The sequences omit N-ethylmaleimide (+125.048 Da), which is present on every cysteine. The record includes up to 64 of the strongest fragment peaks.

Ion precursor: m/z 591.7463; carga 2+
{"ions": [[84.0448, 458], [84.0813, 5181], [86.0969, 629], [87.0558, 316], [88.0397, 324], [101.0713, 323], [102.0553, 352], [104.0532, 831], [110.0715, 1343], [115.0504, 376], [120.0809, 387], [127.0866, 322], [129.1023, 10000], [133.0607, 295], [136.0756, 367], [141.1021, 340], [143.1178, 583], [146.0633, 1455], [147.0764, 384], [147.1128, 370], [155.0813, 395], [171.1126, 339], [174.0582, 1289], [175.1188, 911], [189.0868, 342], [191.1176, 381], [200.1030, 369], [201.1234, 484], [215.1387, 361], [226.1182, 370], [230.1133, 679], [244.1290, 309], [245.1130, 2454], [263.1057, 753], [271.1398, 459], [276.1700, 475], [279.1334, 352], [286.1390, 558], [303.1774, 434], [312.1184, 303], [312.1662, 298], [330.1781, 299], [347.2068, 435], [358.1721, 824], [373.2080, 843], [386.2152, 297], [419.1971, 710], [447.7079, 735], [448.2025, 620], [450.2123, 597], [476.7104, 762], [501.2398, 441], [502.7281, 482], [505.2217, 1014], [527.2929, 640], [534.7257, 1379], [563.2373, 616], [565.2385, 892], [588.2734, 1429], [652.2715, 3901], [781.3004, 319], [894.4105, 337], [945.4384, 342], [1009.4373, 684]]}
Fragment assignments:
mz,ion
175.1188,y1
303.1774,y2
450.2123,y3
565.2385,y4
652.2715,y5
894.4105,y6
447.7079,y6²⁺
1009.4373,y7
505.2217,y7²⁺
174.0582,b1
386.2152,y3-CH4SO
501.2398,y4-CH4SO
588.2734,y5-CH4SO
945.4384,y7-CH4SO
146.0633,a1
84.0448,imm. Q-NH3
88.0397,imm. D
101.0713,imm. Q
104.0532,imm. M
What it could be:
  [+42.0106]-MDK[+114.0429]SDM[+15.9949]QR: 0.99
Error: -2.1 ppm
Share of listed intensity explained: 30%
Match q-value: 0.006
Source protein: G protein gamma domain-containing protein (gpc-2, G5ECT6)

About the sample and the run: This sample is of Caenorhabditis elegans origin. Worms lysed in urea, trypsin digested, diGly (K-ε-GG) antibody enrichment of Ub-peptides, C18 StageTip cleanup, label-free LC-MS/MS on Q Exactive Plus. Recorded for this sample: material: whole worms; genotype: wild type; time: day 5 of adulthood; extract: diGly (K-ε-GG) peptide enrichment; treatment: vector RNAi (control). The digest was prepared with trypsin. Fragmentation mode: HCD.